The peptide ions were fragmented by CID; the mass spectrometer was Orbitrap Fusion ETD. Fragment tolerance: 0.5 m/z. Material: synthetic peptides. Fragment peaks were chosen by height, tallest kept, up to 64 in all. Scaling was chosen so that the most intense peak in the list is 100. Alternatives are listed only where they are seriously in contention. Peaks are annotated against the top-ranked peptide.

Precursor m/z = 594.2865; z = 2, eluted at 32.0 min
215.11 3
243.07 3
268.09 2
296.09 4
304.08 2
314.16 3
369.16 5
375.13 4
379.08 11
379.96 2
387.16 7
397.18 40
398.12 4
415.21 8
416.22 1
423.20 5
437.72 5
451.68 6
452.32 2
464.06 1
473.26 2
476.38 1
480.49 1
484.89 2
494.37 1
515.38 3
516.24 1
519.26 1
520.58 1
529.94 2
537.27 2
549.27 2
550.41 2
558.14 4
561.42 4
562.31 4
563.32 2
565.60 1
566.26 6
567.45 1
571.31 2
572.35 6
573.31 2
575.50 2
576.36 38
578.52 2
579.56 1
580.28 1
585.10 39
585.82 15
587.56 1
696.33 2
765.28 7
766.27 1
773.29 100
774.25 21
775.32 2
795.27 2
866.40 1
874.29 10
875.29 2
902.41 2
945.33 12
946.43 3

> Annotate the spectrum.
| m/z | ion |
|---|---|
| 375.13 | y3 |
| 561.42 | y4 |
| 773.29 | y6 |
| 874.29 | y7 |
| 437.72 | y7++ |
| 945.33 | y8 |
| 473.26 | y8++ |
| 243.07 | b2 |
| 314.16 | b3 |
| 415.21 | b4 |
| 296.09 | b3-H2O |
| 397.18 | b4-H2O |
| 795.27 | b7-H2O |
| 215.11 | a2 |
| 585.10 | parent-H2O++ |
| 398.12 | b4-H2O 13C |
| 416.22 | b4 13C |
| 774.25 | y6 13C |
| 875.29 | y7 13C |
| 946.43 | y8 13C |

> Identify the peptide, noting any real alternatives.
ELATPDWAER
Confidence: confident
Other candidates: n/a

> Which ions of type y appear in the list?
y3, y4, y6, y7 and y8.

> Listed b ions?
b2, b3 and b4.